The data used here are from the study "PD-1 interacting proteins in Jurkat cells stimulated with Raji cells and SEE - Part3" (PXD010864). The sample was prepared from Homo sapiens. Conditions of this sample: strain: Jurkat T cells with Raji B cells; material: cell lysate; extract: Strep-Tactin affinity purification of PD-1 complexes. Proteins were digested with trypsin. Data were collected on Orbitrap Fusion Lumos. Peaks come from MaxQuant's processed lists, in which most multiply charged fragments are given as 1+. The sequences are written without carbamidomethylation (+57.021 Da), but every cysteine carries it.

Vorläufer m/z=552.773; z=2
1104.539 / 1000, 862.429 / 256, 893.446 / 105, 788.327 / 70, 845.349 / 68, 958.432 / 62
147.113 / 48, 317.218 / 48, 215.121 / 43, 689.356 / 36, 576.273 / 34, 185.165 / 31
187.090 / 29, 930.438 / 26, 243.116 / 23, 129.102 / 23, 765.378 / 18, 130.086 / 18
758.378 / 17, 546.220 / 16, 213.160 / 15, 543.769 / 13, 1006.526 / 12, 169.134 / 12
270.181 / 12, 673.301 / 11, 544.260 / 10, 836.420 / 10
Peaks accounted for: 147.113 is y1; 317.218 is y3; 788.327 is b6; 845.349 is b7; 958.432 is b8; 129.102 is y1-H2O; 130.086 is y1-NH3; 930.438 is a8; 543.769 is precursor-H2O²⁺; 544.260 is precursor-NH3²⁺; 1104.539 is precursor
Interpretation: KDYM(ox)FSGLK
Certainty: 0.60